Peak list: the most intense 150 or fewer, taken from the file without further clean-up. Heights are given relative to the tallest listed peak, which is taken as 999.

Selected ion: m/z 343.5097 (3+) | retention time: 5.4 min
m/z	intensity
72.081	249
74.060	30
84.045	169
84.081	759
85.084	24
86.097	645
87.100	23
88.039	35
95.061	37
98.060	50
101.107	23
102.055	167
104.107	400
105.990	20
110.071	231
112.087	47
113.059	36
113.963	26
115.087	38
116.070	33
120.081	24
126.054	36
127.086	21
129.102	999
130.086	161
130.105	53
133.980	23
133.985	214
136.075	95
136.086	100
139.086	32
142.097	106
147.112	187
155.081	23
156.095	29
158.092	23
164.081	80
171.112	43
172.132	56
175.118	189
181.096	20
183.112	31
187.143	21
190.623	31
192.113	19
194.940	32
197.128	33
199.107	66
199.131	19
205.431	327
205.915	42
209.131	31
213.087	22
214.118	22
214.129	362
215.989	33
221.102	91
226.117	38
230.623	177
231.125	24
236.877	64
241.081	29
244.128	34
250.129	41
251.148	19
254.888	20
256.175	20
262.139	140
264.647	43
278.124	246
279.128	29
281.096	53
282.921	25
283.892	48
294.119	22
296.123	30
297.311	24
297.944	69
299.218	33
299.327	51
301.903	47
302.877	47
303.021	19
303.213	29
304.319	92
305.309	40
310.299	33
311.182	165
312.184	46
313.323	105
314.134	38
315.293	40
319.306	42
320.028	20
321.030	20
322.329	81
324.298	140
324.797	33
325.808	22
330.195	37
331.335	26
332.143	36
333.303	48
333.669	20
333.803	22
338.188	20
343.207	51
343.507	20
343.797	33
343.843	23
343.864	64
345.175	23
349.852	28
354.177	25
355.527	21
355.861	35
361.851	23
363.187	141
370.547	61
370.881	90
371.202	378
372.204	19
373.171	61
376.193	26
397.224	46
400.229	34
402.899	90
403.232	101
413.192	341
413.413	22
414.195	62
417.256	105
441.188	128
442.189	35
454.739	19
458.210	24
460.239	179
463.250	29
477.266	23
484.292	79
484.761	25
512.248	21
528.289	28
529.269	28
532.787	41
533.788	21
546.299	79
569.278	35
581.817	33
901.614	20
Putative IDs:
1) (+26.02)-HGGYKPTDK | 0.85
PTMs: an acetaldehyde adduct on the N-terminus
Monoisotopic mass: 1027.5087 Da
Precursor error: -1.4 ppm
Share of listed intensity explained: 38%
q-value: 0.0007
Organism: Mus musculus
Identified fragments: 147.112 y1 +K, 74.060 y1++, 262.139 y2 +D, 363.187 y3 +T, 460.239 y4 +P, 230.623 y4++, 164.081 b1 +(+26.02)-H, 221.102 b2 +G, 278.124 b3 +G, 441.188 b4 +Y, 569.278 b5 +K, 333.669 b6++ +P, 129.102 y1-H2O, 130.086 y1-NH3, 244.128 y2-H2O, 345.175 y3-H2O, 136.086 a1, 250.129 a3, 413.192 a4, 343.507 prec+++, 84.081 imm K-NH3, 88.039 imm D, 101.107 imm K, 110.071 imm H, 136.075 imm Y, 85.084 imm K-NH3 M+1, 130.105 y1-H2O M+1, 231.125 y4++ M+1, 279.128 b3 M+1, 343.843 prec+++ M+1, 414.195 a4 M+1, 442.189 b4 M+1

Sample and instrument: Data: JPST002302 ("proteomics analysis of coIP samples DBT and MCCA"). This sample is of Mus musculus origin. Sample conditions: treatment: anti-MCCA antibody pull-down. The digest was prepared with trypsin. Spectra were acquired by HCD fragmentation; the instrument was Q Exactive.